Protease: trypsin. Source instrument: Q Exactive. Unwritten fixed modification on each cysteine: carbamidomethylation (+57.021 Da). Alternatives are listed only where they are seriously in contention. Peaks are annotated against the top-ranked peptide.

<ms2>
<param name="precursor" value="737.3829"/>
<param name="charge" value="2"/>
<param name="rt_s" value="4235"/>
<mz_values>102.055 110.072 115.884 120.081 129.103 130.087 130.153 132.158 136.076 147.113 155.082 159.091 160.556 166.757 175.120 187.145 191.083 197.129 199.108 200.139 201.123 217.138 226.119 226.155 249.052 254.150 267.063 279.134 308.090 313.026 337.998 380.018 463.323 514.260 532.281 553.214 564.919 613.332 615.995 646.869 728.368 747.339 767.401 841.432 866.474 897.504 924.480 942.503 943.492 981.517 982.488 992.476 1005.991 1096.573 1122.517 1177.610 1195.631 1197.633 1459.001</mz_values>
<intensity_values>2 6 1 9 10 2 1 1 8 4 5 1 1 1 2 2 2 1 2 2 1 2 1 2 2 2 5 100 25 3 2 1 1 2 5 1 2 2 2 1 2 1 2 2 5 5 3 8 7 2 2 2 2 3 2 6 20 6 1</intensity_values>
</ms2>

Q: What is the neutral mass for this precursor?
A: 1472.751 Da = 2 × (m/z − 1.00728).

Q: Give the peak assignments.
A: y2 +PY 279.134, y5 +PGV 532.281, b5 514.260, b6 +V 613.332, b7 +D 728.368, b8 +L 841.432, b9 +T 942.503, b11 +PG 1096.573, b12 +V 1195.631, b9-H2O 924.480, b12-H2O 1177.610, internal PG 155.082, internal VP 197.129, internal TP 199.108, internal PGV 254.150, immonium Y 136.076

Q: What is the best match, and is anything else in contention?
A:
#1 VDGNKVDLTPGVPY, probability 0.99